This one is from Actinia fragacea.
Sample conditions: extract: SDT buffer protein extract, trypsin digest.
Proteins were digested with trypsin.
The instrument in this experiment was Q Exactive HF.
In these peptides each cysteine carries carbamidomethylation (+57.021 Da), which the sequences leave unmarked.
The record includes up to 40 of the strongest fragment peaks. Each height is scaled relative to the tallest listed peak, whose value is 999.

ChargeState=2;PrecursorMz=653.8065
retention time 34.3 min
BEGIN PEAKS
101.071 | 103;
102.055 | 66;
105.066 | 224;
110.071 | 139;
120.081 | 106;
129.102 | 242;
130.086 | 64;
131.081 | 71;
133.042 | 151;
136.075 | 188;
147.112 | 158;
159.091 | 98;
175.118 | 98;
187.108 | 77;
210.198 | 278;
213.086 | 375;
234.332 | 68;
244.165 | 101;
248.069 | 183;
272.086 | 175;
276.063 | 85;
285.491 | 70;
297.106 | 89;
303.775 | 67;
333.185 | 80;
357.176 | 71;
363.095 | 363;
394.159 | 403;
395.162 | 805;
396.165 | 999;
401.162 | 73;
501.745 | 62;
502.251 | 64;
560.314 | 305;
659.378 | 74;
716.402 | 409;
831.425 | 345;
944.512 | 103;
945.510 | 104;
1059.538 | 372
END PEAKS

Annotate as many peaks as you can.
imm C(cam) = 133.042, y1 = 175.118, b2 = 248.069, y3 = 333.185, b3 = 363.095, int(DLDG) = 401.162, y6 = 560.314, y7 = 659.378, y8 = 716.402, y9 = 831.425, y10 = 944.512, y10 M+1 = 945.510, y11 = 1059.538

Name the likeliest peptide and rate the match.
SCDLDGVGGISAR
How sure: high, 99%

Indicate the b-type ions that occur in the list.
b2 and b3.

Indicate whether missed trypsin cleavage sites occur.
No.